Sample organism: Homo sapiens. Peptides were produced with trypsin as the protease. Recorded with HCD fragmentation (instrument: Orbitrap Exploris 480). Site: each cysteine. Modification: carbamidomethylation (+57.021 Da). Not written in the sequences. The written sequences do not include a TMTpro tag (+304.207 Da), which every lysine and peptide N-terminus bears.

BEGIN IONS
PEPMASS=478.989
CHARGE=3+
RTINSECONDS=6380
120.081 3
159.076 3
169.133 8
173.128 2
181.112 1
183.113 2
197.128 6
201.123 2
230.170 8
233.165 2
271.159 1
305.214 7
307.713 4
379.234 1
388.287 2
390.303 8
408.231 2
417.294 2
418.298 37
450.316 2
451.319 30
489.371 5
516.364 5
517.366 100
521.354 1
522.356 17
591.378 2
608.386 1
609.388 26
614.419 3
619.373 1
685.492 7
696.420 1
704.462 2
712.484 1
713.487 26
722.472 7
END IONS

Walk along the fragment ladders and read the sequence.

From precursor m/z 478.989 and charge 3+, the neutral mass comes to 1433.945 Da.

y ladder (C-terminus first), start = water + proton (19.018):
y1 451.319: +432.301 = K(+304.21)
y2 522.356: +71.037 = A
y3 609.388: +87.032 = S
y4 722.472: +113.084 = L/I
Gap between the last y ion and the whole peptide (MH+): 712.48 = a gap that this step does not resolve

Reading from the N-terminal end, the b series starts at a proton (1.007):
b1 418.298: +417.291 = L/I with the terminal +304.21
b2 517.366: +99.068 = V
b3 614.419: +97.053 = P
b4 713.487: +99.068 = V

LVPVLSAK matches; calculated mass 1433.947 Da. The ladders do not distinguish L from I.

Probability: 99%
Ion assignments: int. SA at 159.076; int. VP-CO at 169.133; int. LS-CO at 173.128; int. LS-H2O at 183.113; int. VP at 197.128; int. LS at 201.123; intact tag at 305.214; a1 at 390.303; b1 at 418.298; y1 at 451.319; a2 at 489.371; b2 at 517.366; y2 at 522.356; y3-H2O at 591.378; y3 at 609.388; b3 at 614.419; a4 at 685.492; y4-H2O at 704.462; b4 at 713.487; y4 at 722.472